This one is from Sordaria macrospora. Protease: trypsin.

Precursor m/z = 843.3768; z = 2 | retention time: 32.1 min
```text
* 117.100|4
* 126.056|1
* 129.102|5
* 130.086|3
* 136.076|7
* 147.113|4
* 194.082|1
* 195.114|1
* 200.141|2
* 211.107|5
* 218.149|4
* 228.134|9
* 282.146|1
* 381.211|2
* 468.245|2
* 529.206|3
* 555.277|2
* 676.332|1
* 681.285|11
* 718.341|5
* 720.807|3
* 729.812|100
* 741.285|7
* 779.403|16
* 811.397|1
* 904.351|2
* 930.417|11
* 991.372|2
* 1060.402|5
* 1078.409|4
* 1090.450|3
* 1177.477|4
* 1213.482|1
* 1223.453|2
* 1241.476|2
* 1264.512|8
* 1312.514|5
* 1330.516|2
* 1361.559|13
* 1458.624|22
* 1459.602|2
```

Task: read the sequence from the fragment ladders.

Precursor: m/z 843.3768; charge: 2+; neutral mass: 1684.739 Da.

y ladder from the C-terminus, baseline water + proton = 19.018:
y1 147.113: +128.095 = K
y2 218.149: +71.036 = A
y3 381.211: +163.062 = Y
y4 468.245: +87.034 = S
y5 555.277: +87.032 = S
y6 718.341: +163.064 = Y
y8 930.417: +212.076 = a mass that would fit D + P
y9 1090.450: +160.033 = C(+57.02)
y10 1177.477: +87.027 = S
y11 1264.512: +87.035 = S
y12 1361.559: +97.047 = P
y13 1458.624: +97.065 = P
Step from the last y ion to MH+: 227.12 = a mass that would fit A + R, or L/I + N, or Q + V

So far the sequence reads <227.12>PPSSC[+57.0215]<212.076>YSSYAK, with masses in place of the unread parts.

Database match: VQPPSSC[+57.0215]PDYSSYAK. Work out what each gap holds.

VQ weighs 227.127, for the gap of 227.12.
PD weighs 212.080, for the gap of 212.076.
Calculated mass 1684.740 Da; observed 1684.739 Da.

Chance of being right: 99%
Interpreted peaks: y1 147.113 | y2 218.149 | y3 381.211 | y4 468.245 | y5 555.277 | y6 718.341 | y8 930.417 | y9 1090.450 | y10 1177.477 | y11 1264.512 | y12 1361.559 | y12 2+ 681.285 | y13 1458.624 | y13 2+ 729.812 | b2 228.134 | y1-H2O 129.102 | y1-NH3 130.086 | y13-H2O 2+ 720.807 | b2-NH3 211.107 | a2 200.141 | int. PP 195.114 | int. PPS 282.146 | int. PPSSC[+57.0215] 529.206 | Y immonium 136.076